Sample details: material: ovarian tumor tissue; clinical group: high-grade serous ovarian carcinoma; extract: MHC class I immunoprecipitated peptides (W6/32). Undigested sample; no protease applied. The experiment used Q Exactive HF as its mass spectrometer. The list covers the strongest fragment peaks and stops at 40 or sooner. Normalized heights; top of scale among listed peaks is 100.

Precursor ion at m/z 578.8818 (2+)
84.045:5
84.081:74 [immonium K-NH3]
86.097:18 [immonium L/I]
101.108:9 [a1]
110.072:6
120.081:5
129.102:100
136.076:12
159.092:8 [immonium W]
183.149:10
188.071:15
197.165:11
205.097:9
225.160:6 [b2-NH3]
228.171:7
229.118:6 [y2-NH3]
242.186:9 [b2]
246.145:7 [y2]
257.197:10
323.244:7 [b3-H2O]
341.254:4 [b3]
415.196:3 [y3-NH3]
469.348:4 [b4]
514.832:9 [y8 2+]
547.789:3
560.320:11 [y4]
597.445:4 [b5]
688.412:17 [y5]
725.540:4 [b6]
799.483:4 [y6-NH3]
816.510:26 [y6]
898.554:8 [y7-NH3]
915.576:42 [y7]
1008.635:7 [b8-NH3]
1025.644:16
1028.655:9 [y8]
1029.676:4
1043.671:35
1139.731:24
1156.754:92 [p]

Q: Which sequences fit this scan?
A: KLVKKKWNL
Confidence: secure, 99%

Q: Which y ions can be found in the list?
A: y2, y4, y5, y6, y7 and y8.

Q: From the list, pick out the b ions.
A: b2, b3, b4, b5 and b6.

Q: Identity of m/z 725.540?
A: Assignment for m/z 725.540: b6, i.e. the first 6 residues (KLVKKK), charge 1+.

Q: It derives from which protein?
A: Probable ATP-dependent RNA helicase DDX5 (DDX5, P17844), residues 40 to 48.